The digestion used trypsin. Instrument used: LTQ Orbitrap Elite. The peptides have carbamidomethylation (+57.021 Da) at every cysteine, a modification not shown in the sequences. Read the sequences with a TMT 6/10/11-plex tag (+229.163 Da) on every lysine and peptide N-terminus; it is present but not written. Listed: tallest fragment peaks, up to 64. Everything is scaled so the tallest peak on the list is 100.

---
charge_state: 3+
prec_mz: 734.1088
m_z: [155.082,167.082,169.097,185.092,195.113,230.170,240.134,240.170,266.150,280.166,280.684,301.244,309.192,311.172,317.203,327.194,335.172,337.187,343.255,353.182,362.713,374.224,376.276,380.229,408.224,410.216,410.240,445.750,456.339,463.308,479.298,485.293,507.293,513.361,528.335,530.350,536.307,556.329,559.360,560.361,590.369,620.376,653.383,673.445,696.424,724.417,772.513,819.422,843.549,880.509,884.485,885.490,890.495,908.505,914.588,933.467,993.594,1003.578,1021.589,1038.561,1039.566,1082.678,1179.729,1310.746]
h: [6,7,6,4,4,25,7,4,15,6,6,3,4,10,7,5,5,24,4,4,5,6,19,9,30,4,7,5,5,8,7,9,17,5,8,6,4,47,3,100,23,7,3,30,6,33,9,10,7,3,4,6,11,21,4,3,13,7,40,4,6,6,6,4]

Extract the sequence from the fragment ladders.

Precursor m/z = 734.1088, charge = 3+, neutral mass = 2199.305 Da.

y series read C-terminus first; origin at water plus a proton (19.018):
y1 376.276: +357.258 = K(+229.16)
y2 463.308: +87.032 = S
y3 560.361: +97.053 = P
y4 673.445: +113.084 = L/I
y5 772.513: +99.068 = V
y6 843.549: +71.036 = A
y7 914.588: +71.039 = A
y9 1082.678: +168.090 = a gap that could be A + P
y10 1179.729: +97.051 = P
Delta (MH+ - last y): 1020.58 = an open gap

b ladder (N-terminus first), start = proton (1.007):
b1 317.203: +316.196 = S with the terminal +229.16
b3 485.293: +168.090 = a gap that could be A + P
b4 556.329: +71.036 = A
b5 653.383: +97.054 = P
b6 724.417: +71.034 = A
b8 908.505: +184.088 = a gap that could be P + S
b9 1021.589: +113.084 = L/I

These singly charged ions give only part of the sequence: S[gap 168.090]APA[gap 184.088]LP[gap 168.090]AAVLPSK. L stands for leucine or isoleucine, which have the same mass.

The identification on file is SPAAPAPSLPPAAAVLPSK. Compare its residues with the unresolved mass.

PA weighs 168.090, for the gap of 168.090.
PS weighs 184.085, for the gap of 184.088.
PA weighs 168.090, for the gap of 168.090.
Calculated mass 2199.303 Da; observed 2199.305 Da.

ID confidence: 99%
Peak identities:
int. PS-H2O 167.082
int. PA 169.097
int. PS 185.092
int. PP 195.113
tag ion 230.170
int. PAA 240.134
int. PAP 266.150
y3 2+ 280.684
int. AAPA 311.172
b1 317.203
int. PAAP 337.187
int. PAPS 353.182
y1 376.276
int. PAAPA 408.224
int. PAAAV 410.240
y2 463.308
b3 485.293
int. PPAAAV 507.293
a4 528.335
b4 556.329
y3 560.361
y10 2+ 590.369
b5 653.383
y4 673.445
a6 696.424
b6 724.417
y5 772.513
y6 843.549
a8 880.509
b8-H2O 890.495
b8 908.505
y7 914.588
a9 993.594
b9-H2O 1003.578
b9 1021.589
y9 1082.678
y10 1179.729